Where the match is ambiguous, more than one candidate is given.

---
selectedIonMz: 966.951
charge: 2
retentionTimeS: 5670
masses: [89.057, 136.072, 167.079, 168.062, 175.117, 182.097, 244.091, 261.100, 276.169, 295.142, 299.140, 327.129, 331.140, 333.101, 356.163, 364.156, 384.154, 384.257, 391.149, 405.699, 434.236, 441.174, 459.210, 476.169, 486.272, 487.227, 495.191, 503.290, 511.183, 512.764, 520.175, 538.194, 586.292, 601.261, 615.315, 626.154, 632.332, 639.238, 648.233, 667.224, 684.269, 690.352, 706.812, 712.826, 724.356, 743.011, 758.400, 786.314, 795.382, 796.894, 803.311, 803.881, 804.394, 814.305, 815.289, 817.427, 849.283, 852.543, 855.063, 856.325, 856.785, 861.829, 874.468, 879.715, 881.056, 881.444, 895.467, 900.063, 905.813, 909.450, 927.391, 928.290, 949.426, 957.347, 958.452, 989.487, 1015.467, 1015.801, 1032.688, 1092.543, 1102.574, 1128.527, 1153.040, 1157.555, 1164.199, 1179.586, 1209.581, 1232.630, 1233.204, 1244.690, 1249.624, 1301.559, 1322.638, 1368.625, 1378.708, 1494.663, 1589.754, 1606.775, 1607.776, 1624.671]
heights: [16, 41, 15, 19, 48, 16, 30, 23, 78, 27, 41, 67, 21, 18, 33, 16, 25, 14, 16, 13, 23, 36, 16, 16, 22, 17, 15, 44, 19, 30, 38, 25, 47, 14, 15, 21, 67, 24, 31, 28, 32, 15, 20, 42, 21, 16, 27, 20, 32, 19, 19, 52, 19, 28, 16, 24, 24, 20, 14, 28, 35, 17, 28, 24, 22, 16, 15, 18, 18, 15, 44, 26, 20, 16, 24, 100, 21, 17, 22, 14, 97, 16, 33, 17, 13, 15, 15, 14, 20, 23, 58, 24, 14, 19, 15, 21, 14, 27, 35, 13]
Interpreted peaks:
y(1) 175.117
y(2) 276.169
y(4) 503.290
y(5) 632.332
y(7) 874.468
y(8) 989.487
y(9) 1102.574
y(10) 1249.624
y(11) 1378.708
y(14) 1606.775
y(14)^2 803.881
b(2) 327.129
b(3) 384.154
b(4) 441.174
b(6) 684.269
b(11) 1301.559
y(4)-NH3 486.272
y(5)-NH3 615.315
y(10)-NH3 1232.630
y(14)-NH3 1589.754
y(14)-NH3^2 795.382
b(5)-NH3 538.194
b(6)-NH3 667.224
b(7)-NH3 814.305
b(8)-NH3 927.391
a(2) 299.140
a(3) 356.163
parent-NH3^2 958.452
int(NE) 244.091
y(14)+i 1607.776
ID: YYGGNEFIDEIENLTR - 0.99
Formula: C86H125N21O30; Monoisotopic mass: 1931.8901 Da; Matched intensity: 45%; Neutral mass: 1931.887 Da; Order not shown by the fragments: E10-I11, N13-L14

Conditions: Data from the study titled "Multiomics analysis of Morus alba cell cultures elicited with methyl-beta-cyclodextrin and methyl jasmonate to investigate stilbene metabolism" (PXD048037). The sample under study is from Morus alba. Experimental condition: material: suspension culture cells; extract: total protein, phenol extraction, tryptic digest; time: 48 h. Proteins were subjected to digestion with trypsin. Mass spectrometer: 6550 iFunnel Q-TOF LC/MS. Fragmentation method: CID.